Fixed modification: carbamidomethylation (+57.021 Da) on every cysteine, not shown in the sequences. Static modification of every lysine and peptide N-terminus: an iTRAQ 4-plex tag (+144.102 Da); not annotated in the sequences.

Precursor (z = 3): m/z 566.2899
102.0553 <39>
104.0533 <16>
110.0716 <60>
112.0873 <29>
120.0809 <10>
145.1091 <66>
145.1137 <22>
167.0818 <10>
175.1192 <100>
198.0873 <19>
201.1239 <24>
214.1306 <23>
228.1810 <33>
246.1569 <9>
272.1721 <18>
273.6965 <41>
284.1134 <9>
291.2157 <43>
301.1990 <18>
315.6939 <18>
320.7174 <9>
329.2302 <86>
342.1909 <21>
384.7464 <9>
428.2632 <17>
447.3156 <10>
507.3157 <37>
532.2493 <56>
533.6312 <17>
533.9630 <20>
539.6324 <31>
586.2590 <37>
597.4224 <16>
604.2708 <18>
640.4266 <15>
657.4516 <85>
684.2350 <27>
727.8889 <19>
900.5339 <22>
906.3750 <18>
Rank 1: S(ph)QEDLNEPIKR [secure, 99%]
Modifications: phosphorylation on S1 | Calculated monoisotopic mass: 1695.8437 Da | Precursor mass error: +2.5 ppm | Share of listed intensity explained: 54% | Bond coverage: 5 of 10 | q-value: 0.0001 | Taxon: Mus musculus | Measured neutral mass: 1695.848 Da | Stretches of unproven order: S1-D4, N6-E7, P8-I9
Fragment assignments:
175.1192,y1+ +R
447.3156,y2+ +K
657.4516,y4+ +PI
329.2302,y4++
900.5339,y6+ +NE
507.3157,y7++ +L
684.2350,b4+
640.4266,y4-NH3+
320.7174,y4-NH3++
384.7464,y5-H2O++
342.1909,b2-H3PO4+
586.2590,b4-H3PO4+
284.1134,a1+
533.6312,precursor-H3PO4+++
102.0553,E immonium
112.0873,R-NH3 immonium
145.1091,intact tag
533.9630,precursor-H3PO4+++ M+1

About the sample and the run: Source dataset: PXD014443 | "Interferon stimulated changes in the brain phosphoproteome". The sample was taken from Mus musculus. Cleavage enzyme: trypsin. The instrument used was Q Exactive.